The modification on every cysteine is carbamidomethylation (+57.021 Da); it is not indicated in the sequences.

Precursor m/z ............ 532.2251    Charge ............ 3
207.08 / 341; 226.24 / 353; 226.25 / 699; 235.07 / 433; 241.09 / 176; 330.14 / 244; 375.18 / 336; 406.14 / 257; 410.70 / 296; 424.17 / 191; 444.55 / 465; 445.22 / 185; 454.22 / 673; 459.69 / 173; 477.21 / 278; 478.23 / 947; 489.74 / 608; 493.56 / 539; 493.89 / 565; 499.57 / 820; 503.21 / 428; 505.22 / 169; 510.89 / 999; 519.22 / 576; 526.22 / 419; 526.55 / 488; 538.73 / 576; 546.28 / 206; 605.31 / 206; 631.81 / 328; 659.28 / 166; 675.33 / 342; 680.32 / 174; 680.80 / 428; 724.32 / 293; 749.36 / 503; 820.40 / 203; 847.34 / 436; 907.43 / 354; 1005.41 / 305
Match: M[Oxidation]SGNLASAGSNS[Phospho]M[Oxidation]KK 0.85 / M[Oxidation]SGNLASAGS[Phospho]NSM[Oxidation]KK 0.15
Mods: oxidation on M1, phosphorylation on S12 and oxidation on M13
Molecular formula: C58H104N19O27PS2
Monoisotopic mass: 1593.6528 Da
Source protein: (thale cress) hypothetical protein (AXX17_At1g73560, A0A178WI32)
Residues: 88-102
Order not shown by the fragments: G3-N4, G9-K15
Annotated peaks (first sequence): a2 = 207.08, b2 = 235.07, y7-H3PO4(2+) = 375.18, b4 = 406.14, y8-H3PO4(2+) = 410.70, y7(2+) = 424.17, y9-H3PO4(2+) = 454.22, y8(2+) = 459.69, y10-H3PO4(2+) = 489.74, p-H3PO4(3+) = 499.57, y9(2+) = 503.21, p-CH4SO(3+) = 510.89, b5 = 519.22, p-H2O(3+) = 526.22, p-NH3(3+) = 526.55, y10(2+) = 538.73, y11-H3PO4(2+) = 546.28, y5-H3PO4 = 605.31, y13-H3PO4(2+) = 631.81, b7-H2O = 659.28, y14-H3PO4(2+) = 675.33, y13(2+) = 680.80, y14(2+) = 724.32, y7-H3PO4 = 749.36, y8-H3PO4 = 820.40, y7 = 847.34, y9-H3PO4 = 907.43, y9 = 1005.41

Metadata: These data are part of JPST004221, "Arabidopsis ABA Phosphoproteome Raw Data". Sample: Arabidopsis thaliana. Phosphopeptides enriched by HAMMOC (hydroxy acid-modified metal oxide chromatography); label-free quantification by data-dependent acquisition on a Q Exactive. Recorded for this sample: strain: Col-0; genotype: wild type; material: shoot; treatment: abscisic acid (ABA); dose: 50 µM; time: 90 min; extract: phosphopeptide enrichment (HAMMOC). Protease: trypsin. Instrument: Q Exactive, HCD.